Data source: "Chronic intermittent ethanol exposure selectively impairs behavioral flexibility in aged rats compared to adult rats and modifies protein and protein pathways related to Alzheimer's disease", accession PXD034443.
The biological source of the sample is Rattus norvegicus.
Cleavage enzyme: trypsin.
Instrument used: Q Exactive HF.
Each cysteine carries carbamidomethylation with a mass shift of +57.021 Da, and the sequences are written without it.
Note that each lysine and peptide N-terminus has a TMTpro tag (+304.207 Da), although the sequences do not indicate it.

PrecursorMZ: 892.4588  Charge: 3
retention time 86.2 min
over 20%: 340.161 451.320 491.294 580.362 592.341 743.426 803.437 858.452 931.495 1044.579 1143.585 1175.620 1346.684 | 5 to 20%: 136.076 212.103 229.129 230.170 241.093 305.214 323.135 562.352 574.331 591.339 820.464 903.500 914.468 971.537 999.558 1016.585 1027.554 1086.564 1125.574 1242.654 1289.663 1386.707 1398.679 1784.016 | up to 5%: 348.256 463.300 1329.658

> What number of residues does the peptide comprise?
18 residues in total.

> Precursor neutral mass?
The expression (m/z − 1.00728) × 3 evaluates to 2674.355 Da.

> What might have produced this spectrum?
WTPNQLMNGSVGDLDYEK
Match probability: 0.99

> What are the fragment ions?
451.320 -> y1 | 580.362 -> y2 | 743.426 -> y3 | 858.452 -> y4 | 971.537 -> y5 | 1086.564 -> y6 | 1143.585 -> y7 | 1242.654 -> y8 | 1386.707 -> y10 | 491.294 -> b1 | 592.341 -> b2 | 803.437 -> b4 | 931.495 -> b5 | 1044.579 -> b6 | 1175.620 -> b7 | 1289.663 -> b8 | 1346.684 -> b9 | 562.352 -> y2-18 | 1125.574 -> y7-18 | 574.331 -> b2-18 | 914.468 -> b5-17 | 1027.554 -> b6-17 | 1329.658 -> b9-17 | 463.300 -> a1 | 903.500 -> a5 | 1016.585 -> a6 | 212.103 -> int PN | 340.161 -> int PNQ | 136.076 -> imm(Y) | 305.214 -> intact tag

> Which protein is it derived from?
Small G protein signaling modulator 1 (Sgsm1, A0A8I6A6E1), residues 291 to 308; number of other genes with the same peptide: 1.

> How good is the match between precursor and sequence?
The expected m/z is 892.4592, making the error -0.5 ppm.

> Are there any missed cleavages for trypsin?
Missed sites: 0.

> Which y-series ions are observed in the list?
y1, y2, y3, y4, y5, y6, y7, y8 and y10.